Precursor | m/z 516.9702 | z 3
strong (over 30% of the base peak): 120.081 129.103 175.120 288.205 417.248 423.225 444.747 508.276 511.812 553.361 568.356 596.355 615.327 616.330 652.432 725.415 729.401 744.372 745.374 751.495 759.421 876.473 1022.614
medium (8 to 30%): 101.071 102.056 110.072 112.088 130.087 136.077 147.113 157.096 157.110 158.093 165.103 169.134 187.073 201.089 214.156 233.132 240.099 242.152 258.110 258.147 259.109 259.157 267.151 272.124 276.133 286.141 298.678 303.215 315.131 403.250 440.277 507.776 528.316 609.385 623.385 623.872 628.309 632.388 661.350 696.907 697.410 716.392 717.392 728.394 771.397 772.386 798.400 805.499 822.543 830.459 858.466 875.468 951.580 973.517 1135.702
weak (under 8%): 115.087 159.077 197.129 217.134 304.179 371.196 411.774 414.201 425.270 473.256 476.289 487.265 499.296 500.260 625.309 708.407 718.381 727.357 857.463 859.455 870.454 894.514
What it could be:
1) VGEQIAEAVVLHRK [99%]
PTMs: none | Precursor error: +6.7 ppm | Share of listed intensity explained: 40% | Bonds covered: 13 of 13 | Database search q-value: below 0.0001 | Taxon: Acididesulfobacillus acetoxydans | Order taken from the database: none
Annotation:
  101.071 immonium Q
  102.056 immonium E
  110.072 immonium H
  112.088 immonium R-NH3
  129.103 a2
  130.087 y1-NH3
  147.113 y1
  157.096 b2
  258.147 a3
  272.124 int(AEA)
  286.141 b3
  303.215 y2
  315.131 int(GEQ)
  371.196 int(EQI)
  403.250 y7-NH3^2+
  411.774 y7^2+
  414.201 b4
  440.277 y3
  476.289 y8^2+
  511.812 y9^2+
  553.361 y4
  568.356 y10^2+
  615.327 b12-NH3^2+
  623.385 y11-H2O^2+
  623.872 y11-NH3^2+
  632.388 y11^2+
  652.432 y5
  696.907 y12^2+
  697.410 y12^2+ isotope
  725.415 y13^2+
  727.357 b7
  751.495 y6
  798.400 b8
  805.499 y7-NH3
  822.543 y7
  951.580 y8
  1022.614 y9
  1135.702 y10
Likely interfering peptide: RFPVDELR [z=2] - y1 175.120, y2 288.205, b2 304.179, y3 417.248, y6 728.394, b6 744.372, b7 857.463, y7 875.468

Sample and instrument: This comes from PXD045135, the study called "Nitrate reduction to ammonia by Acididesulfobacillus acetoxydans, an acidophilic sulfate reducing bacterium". The sample analysed here came from Acididesulfobacillus acetoxydans. Conditions of this sample: strain: DSM 29876; material: cells; medium: anoxic basal medium with glycerol and yeast extract; time: mid-exponential phase; treatment: nitrate as electron acceptor (20 mM nitrate). Digestion: trypsin. Fragmentation by HCD; spectra measured on Orbitrap Exploris 480.